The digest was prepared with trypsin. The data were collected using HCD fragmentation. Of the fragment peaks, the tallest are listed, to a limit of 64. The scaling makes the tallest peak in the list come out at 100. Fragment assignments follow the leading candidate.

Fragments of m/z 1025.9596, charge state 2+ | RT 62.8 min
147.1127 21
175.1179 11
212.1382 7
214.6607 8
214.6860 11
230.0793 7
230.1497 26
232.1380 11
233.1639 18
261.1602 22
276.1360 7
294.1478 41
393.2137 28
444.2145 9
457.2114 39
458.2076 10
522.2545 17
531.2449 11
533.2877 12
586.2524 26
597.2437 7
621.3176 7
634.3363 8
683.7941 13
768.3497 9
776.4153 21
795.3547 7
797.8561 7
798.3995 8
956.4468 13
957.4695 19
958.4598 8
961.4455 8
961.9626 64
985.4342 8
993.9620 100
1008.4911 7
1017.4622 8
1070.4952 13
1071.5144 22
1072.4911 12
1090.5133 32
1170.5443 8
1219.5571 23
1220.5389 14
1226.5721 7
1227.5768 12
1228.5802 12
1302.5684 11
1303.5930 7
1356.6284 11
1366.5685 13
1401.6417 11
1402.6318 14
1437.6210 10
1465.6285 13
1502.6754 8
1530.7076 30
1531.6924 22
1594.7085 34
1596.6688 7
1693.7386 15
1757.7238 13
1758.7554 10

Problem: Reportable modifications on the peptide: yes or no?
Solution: Yes. On the peptide: oxidation on M11 and oxidation on M15.

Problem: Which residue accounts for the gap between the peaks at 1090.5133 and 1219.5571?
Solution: The distance between the peaks is 129.0438, which fits the residue mass of glutamate (E), 129.0426.

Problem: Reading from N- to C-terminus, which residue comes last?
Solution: Lysine, symbol K.

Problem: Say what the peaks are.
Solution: {"147.1127": "y1 +K", "294.1478": "y2 +M[+15.9949]", "457.2114": "y3 +Y", "586.2524": "y4 +E", "1090.5133": "b9", "1219.5571": "b10 +E", "683.7941": "b11(2+) +M[+15.9949]", "1594.7085": "b13 +VE", "797.8561": "b13(2+)", "230.1497": "y2-CH4SO", "276.1360": "y2-H2O", "393.2137": "y3-CH4SO", "522.2545": "y4-CH4SO", "1530.7076": "b13-CH4SO", "993.9620": "p-CH4SO(2+)"}

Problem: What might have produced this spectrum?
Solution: LAEQAERYEEM[+15.9949]VEYM[+15.9949]K
Match confidence: near certain
Lower-ranked matches: none